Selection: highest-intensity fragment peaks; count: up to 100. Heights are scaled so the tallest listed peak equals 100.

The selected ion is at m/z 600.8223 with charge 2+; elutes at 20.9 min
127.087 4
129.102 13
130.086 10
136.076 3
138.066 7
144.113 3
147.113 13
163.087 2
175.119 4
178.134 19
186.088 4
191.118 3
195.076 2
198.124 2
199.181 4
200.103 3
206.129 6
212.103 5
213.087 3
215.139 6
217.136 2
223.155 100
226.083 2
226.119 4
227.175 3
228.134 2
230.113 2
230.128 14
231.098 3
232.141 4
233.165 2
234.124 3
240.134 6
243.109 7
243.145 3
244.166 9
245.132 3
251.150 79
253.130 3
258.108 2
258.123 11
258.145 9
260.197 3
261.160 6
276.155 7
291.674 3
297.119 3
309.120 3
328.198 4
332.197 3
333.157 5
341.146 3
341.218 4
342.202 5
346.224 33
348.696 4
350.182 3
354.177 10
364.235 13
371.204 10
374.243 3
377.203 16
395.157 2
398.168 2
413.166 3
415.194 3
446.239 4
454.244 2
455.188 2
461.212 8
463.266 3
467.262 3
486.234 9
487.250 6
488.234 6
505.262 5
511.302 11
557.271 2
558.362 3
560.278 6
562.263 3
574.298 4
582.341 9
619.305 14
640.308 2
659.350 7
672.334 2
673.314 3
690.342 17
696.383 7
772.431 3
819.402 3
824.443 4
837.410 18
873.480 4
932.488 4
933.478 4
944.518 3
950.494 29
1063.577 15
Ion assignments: y1 = 147.113, y2 = 276.155, y3 = 377.203, y4 = 505.262, y5 = 619.305, y6 = 690.342, y7 = 837.410, y8 = 950.494, y9 = 1063.577, b2 = 251.150, b3 = 364.235, b4 = 511.302, b5 = 582.341, b5^2 = 291.674, b6 = 696.383, b6^2 = 348.696, b7 = 824.443, y1-18 = 129.102, y1-17 = 130.086, y2-18 = 258.145, y4-18 = 487.250, y4-17 = 488.234, y6-18 = 672.334, y6-17 = 673.314, y7-18 = 819.402, y8-18 = 932.488, b3-18 = 346.224, b8-18^2 = 454.244, a2 = 223.155, internal AN = 186.088, internal LL-28 = 199.181, internal QT-18 = 212.103, internal TE-18 = 213.087, internal LL = 227.175, internal QT = 230.113, internal TE = 231.098, internal LF-28 = 233.165, internal NQ = 243.109, internal LF = 261.160, internal LFA = 332.197, internal FAN = 333.157, internal LLF = 374.243, internal ANQT = 415.194, internal LFAN = 446.239, internal FANQ = 461.212
Proposed sequence: HLLFANQTEK
How sure: confident, 99%
Precursor mass error: +0.1 ppm | Cleavages seen: 9 of 9 | Organism: Homo sapiens | Neutral mass: 1199.630 Da | Order not shown by the fragments: none

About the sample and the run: The biological material was derived from Homo sapiens. Sample details: clinical group: histologically normal; time: adult; material: monocytes; extract: basic reversed-phase peptide fractionation; method: basic reversed-phase fractionation, LTQ Orbitrap Elite; fraction: 26. MS/MS fragmentation: HCD.